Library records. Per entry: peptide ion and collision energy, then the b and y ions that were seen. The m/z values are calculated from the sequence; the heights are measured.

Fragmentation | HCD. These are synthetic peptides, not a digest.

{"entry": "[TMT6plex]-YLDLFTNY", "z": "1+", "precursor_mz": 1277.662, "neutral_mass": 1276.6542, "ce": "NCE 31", "mz": [393.234,506.318,621.345,734.429,881.497,982.545,1096.588], "intensity": [20,15,100,46,36,15,11], "assignment": ["b1","b2","b3","b4","b5","b6","b7"]}

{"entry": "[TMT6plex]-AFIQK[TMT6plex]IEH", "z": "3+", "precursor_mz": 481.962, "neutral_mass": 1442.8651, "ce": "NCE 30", "mz": [156.077,285.119,301.207,378.234,398.203,448.276,523.842,561.360,572.340,580.384,644.905,689.418,755.461], "intensity": [61,12,3,2,4,12,72,9,1,48,100,2,2], "assignment": ["y1","y2","b1","y4 2+","y3","b2","b5 2+","b3","y7 2+","b6 2+","b7 2+","b4","y4"]}

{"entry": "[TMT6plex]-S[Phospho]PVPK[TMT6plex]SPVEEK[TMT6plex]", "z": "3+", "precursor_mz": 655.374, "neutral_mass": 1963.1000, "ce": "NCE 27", "mz": [376.276,397.169,415.745,505.318,524.304,567.820,593.290,634.361,665.880,686.416,730.402,784.477,794.923,830.482,917.514], "intensity": [6,100,2,5,9,11,15,4,6,53,4,76,2,6,2], "assignment": ["y1","b1","y5 2+","y2","b5 2+","b6 2+","b3","y3","b8 2+","y8 2+","b9 2+","y10 2+","b10 2+","y5","y6"]}

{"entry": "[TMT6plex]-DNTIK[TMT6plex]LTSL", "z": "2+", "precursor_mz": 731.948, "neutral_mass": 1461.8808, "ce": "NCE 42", "mz": [132.102,219.134,320.182,345.197,459.240,515.818,560.288,572.361,622.884,666.400,673.372,790.524,903.608,1004.655,1030.630,1118.698], "intensity": [3,7,1,80,41,100,99,46,26,16,72,35,10,6,3,9], "assignment": ["y1","y2","y3","b1","b2","b5 2+","b3","b6 2+","b7 2+","b8 2+","b4","y5","y6","y7","b5","y8"]}

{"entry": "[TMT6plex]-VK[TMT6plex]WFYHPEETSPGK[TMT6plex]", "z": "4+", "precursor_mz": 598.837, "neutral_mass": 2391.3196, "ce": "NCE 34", "mz": [265.679,309.195,376.276,433.297,440.594,510.326,515.959,530.350,537.287,558.973,591.857,592.656,617.382,621.666,660.387,718.430,773.435,837.956,847.472,1182.708], "intensity": [38,3,17,28,7,17,24,100,7,28,55,17,24,7,83,17,3,3,14,3], "assignment": ["y3 2+","y4 2+","y1","y2","b6 3+","b4 2+","b8 3+","y3","y8 2+","b9 3+","b5 2+","b10 3+","y4","b11 3+","b6 2+","y5","b8 2+","b9 2+","y6","b5"]}

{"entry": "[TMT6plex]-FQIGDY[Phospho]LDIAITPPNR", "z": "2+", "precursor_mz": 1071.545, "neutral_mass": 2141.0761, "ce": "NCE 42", "mz": [175.119,289.162,377.239,386.215,483.267,505.297,584.315,618.381,675.403,697.399,768.436,790.430,881.520,996.547,1033.459,1146.543,1261.570,1352.661,1445.692,1558.776], "intensity": [32,4,85,13,96,100,17,21,8,7,10,33,38,4,6,3,14,2,5,3], "assignment": ["y1","y2","b1","y3","y4","b2","y5","b3","b4","y6","y7","b5","y8","y9","b6","b7","b8","y11","b10","b11"]}

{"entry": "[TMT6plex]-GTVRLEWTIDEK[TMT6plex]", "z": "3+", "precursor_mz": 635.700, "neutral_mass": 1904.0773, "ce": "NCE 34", "mz": [253.163,287.192,322.208,376.276,378.750,388.239,443.271,487.308,505.318,536.311,586.835,620.345,643.377,700.890,709.896,733.429,759.430,765.412,809.954,834.477,885.536,1020.556,1071.615,1149.599,1172.662,1262.683,1285.747,1400.774,1529.816], "intensity": [1,6,25,53,3,15,46,28,100,8,15,72,9,85,3,37,4,15,2,33,11,23,3,6,7,6,3,13,2], "assignment": ["y2 2+","b1","b4 2+","y1","b5 2+","b2","b6 2+","b3","y2","b7 2+","b8 2+","y3","b9 2+","b10 2+","y9 2+","y4","y10 2+","b11 2+","y11 2+","y5","b6","y6","b7","y7","b8","y8","b9","b10","b11"]}

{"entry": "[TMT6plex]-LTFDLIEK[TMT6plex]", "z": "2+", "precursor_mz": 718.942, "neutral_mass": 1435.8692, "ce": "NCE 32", "mz": [343.254,376.276,444.302,505.318,591.370,618.402,706.397,731.486,819.481,846.513,932.565,993.582,1061.608,1094.630], "intensity": [61,51,31,44,13,28,100,75,32,23,26,23,22,47], "assignment": ["b1","y1","b2","y2","b3","y3","b4","y4","b5","y5","b6","y6","b7","y7"]}

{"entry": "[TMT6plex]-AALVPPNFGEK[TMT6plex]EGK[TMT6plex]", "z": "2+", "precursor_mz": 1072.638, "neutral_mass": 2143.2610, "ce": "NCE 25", "mz": [301.207,372.244,376.276,433.297,485.328,584.397,683.890,780.943,830.477,856.493,919.598,922.538,1105.662,1225.678,1463.826,1560.879,1659.947,1711.978,1773.031], "intensity": [3,4,4,3,16,100,1,42,4,2,4,2,2,2,3,62,2,2,2], "assignment": ["b1","b2","y1","y2","b3","b4","y8 2+","y10 2+","y11 2+","b12 2+","y4","y13 2+","y6","b10","y9","y10","y11","b12","y12"]}

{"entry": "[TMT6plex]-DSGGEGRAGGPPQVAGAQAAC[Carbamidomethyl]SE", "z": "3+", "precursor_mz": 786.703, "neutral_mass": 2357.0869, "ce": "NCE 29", "mz": [148.060,235.092,345.197,395.123,444.722,466.160,489.251,508.752,537.197,537.262,585.789,634.315,665.256,675.315,698.344,747.879,783.397,793.315,811.908,847.426,864.352,911.456,946.974,982.493,1016.496,1062.508,1073.517], "intensity": [9,33,8,34,5,7,2,6,3,19,6,5,4,6,86,80,82,5,58,76,5,100,77,96,2,22,3], "assignment": ["y1","y2","b1","y3","b7 2+","y4","b3","b9 2+","y5","b10 2+","b11 2+","b12 2+","y6","b5","b13 2+","b14 2+","b15 2+","y8","b16 2+","b17 2+","y9","b18 2+","b19 2+","b20 2+","b9","b21 2+","b10"]}

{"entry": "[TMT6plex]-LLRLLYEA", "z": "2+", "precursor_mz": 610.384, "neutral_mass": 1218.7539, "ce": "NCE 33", "mz": [219.098,343.254,363.265,382.161,419.807,456.338,501.339,565.860,612.439,764.430,838.608,877.514,1001.671], "intensity": [6,13,6,8,16,4,28,100,2,3,5,11,4], "assignment": ["y2","b1","b4 2+","y3","b5 2+","b2","b6 2+","b7 2+","b3","y6","b5","y7","b6"]}

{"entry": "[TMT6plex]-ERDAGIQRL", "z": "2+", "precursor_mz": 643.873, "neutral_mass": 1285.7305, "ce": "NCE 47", "mz": [132.102,288.203,359.213,379.703,416.262,436.245,464.770,500.275,515.314,529.346,578.325,586.367,630.341,657.404,701.378,758.399,772.431,871.484,999.542], "intensity": [13,19,50,40,17,17,8,31,29,4,29,13,38,100,8,38,19,25,48], "assignment": ["y1","y2","b1","b5 2+","y3","b6 2+","y8 2+","b7 2+","b2","y4","b8 2+","y5","b3","y6","b4","b5","y7","b6","b7"]}

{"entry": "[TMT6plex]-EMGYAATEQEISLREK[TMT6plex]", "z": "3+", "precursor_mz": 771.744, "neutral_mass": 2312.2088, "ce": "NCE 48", "mz": [253.163,331.213,359.213,376.276,387.755,487.813,490.253,505.318,547.275,616.364,661.419,710.338,731.409,774.503,781.375,852.412,861.536,953.460,974.620,1082.503,1231.721], "intensity": [8,73,100,47,3,5,32,26,73,4,2,65,3,5,48,20,5,5,4,5,3], "assignment": ["y2 2+","y3 2+","b1","y1","y4 2+","y6 2+","b2","y2","b3","y8 2+","y3","b4","y10 2+","y4","b5","b6","y5","b7","y6","b8","y8"]}

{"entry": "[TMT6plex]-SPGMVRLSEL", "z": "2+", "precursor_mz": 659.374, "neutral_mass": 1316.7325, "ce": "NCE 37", "mz": [132.102,261.145,317.202,348.177,429.247,471.276,485.789,501.276,529.305,593.826,602.317,617.362,701.385,716.430,847.471,904.492,1001.545], "intensity": [4,2,100,4,31,10,4,2,10,31,59,4,18,4,2,6,61], "assignment": ["y1","y2","b1","y3","b6 2+","b3","b7 2+","y9 2+","b8 2+","b9 2+","b4","y5","b5","y6","y7","y8","y9"]}